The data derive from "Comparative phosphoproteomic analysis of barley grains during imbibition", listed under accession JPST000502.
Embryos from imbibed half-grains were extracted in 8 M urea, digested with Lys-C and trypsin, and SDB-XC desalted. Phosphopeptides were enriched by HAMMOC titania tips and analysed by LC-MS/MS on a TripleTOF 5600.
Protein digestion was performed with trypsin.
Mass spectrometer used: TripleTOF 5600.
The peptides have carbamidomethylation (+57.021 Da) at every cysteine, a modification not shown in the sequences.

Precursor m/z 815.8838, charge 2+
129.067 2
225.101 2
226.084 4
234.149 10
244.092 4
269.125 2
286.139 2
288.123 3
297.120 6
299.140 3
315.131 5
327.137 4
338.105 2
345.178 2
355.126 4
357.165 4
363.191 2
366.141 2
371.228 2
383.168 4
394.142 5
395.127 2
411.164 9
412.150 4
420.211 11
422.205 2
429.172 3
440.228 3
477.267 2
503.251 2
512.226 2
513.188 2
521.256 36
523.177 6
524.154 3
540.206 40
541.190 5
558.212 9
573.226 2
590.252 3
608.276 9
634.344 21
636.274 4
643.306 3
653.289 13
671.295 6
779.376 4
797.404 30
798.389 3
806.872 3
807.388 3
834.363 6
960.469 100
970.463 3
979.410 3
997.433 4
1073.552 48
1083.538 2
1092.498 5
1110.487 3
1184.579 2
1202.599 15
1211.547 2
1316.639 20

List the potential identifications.
- EGQNEIYYITGESK | 0.99

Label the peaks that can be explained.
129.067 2 unknown
225.101 2 unknown
226.084 4 internal NE-H2O
234.149 10 y2
244.092 4 internal NE
269.125 2 unknown
286.139 2 unknown
288.123 3 unknown
297.120 6 b3-H2O
299.140 3 internal YY-CO
315.131 5 b3
327.137 4 internal YY
338.105 2 unknown
345.178 2 y3-H2O
355.126 4 unknown
357.165 4 unknown
363.191 2 y3
366.141 2 unknown
371.228 2 unknown
383.168 4 unknown
394.142 5 unknown
395.127 2 unknown
411.164 9 b4-H2O
412.150 4 b4-NH3
420.211 11 y4
422.205 2 unknown
429.172 3 b4
440.228 3 unknown
477.267 2 unknown
503.251 2 y5-H2O
512.226 2 unknown
513.188 2 unknown
521.256 36 y5
523.177 6 unknown
524.154 3 unknown
540.206 40 b5-H2O
541.190 5 b5-NH3
558.212 9 b5
573.226 2 unknown
590.252 3 unknown
608.276 9 unknown
634.344 21 y6
636.274 4 unknown
643.306 3 a6
653.289 13 b6-H2O
671.295 6 b6
779.376 4 unknown
797.404 30 y7
798.389 3 unknown
806.872 3 precursor-H2O²⁺
807.388 3 unknown
834.363 6 b7
960.469 100 y8
970.463 3 unknown
979.410 3 b8-H2O
997.433 4 b8
1073.552 48 y9
1083.538 2 unknown
1092.498 5 b9-H2O
1110.487 3 unknown
1184.579 2 y10-H2O
1202.599 15 y10
1211.547 2 b10
1316.639 20 y11

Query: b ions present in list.
b3, b4, b5, b6, b7, b8 and b10.